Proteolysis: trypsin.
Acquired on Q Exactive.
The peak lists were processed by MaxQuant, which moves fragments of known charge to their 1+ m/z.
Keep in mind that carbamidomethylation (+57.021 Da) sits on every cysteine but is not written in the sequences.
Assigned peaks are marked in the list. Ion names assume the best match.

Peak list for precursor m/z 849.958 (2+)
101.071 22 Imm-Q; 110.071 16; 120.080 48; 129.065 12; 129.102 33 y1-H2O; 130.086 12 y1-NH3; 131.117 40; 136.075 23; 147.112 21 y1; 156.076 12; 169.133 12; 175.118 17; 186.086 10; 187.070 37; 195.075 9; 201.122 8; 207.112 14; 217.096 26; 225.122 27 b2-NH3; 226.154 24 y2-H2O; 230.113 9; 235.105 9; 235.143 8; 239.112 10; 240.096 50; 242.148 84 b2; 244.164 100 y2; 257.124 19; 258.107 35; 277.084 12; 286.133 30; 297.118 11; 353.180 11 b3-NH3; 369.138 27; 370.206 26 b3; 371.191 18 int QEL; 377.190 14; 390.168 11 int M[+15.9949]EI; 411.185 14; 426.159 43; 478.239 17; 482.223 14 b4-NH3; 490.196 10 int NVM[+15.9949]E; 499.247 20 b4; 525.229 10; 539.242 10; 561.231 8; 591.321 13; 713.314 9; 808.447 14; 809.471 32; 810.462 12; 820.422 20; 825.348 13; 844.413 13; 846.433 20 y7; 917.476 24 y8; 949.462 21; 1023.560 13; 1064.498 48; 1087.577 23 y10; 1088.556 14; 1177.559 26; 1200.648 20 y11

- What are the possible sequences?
  1. IQQELGLANVM[+15.9949]EIPK: firm